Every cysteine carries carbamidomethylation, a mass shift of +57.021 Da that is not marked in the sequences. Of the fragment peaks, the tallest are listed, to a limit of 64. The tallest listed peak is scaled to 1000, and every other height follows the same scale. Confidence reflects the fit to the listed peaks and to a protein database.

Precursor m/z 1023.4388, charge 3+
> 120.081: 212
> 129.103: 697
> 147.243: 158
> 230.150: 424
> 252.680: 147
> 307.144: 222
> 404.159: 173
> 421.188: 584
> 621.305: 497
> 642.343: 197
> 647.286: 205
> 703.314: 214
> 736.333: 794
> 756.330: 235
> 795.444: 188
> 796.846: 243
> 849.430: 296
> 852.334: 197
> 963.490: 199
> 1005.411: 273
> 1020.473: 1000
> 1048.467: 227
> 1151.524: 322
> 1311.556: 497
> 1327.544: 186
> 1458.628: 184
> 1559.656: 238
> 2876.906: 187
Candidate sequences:
  TDTKPVQM[Oxidation]MNM[Oxidation]EATFCMGNIDSINCK: 0.40
  TDTKPVQMM[Oxidation]NM[Oxidation]EATFCMGNIDSINCK: 0.35
  TDTKPVQM[Oxidation]M[Oxidation]NMEATFCMGNIDSINCK: 0.10
Localization is not certain.
Organism: Homo sapiens | Measured neutral mass: 3067.295 Da
Matched peaks for the leading candidate:
> 120.081: 212 "imm(F)"
> 129.103: 697 "y(1)-H2O"
> 147.243: 158 "n/a"
> 230.150: 424 "int TK"
> 252.680: 147 "n/a"
> 307.144: 222 "y(2)"
> 404.159: 173 "y(3)-NH3"
> 421.188: 584 "y(3)"
> 621.305: 497 "y(5)"
> 642.343: 197 "b(6)"
> 647.286: 205 "n/a"
> 703.314: 214 "n/a"
> 736.333: 794 "y(6)"
> 756.330: 235 "n/a"
> 795.444: 188 "n/a"
> 796.846: 243 "b(14)-H2O^2"
> 849.430: 296 "y(7)"
> 852.334: 197 "n/a"
> 963.490: 199 "n/a"
> 1005.411: 273 "n/a"
> 1020.473: 1000 "y(9)"
> 1048.467: 227 "n/a"
> 1151.524: 322 "y(10)"
> 1311.556: 497 "y(11)"
> 1327.544: 186 "n/a"
> 1458.628: 184 "y(12)"
> 1559.656: 238 "y(13)"
> 2876.906: 187 "n/a"

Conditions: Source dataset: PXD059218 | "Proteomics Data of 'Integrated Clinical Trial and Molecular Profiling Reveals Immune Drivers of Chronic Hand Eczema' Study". Taxonomy: Homo sapiens. Sample details: material: skin. The proteins were cleaved with trypsin. MS2 spectra: HCD, acquired on Orbitrap Exploris 480.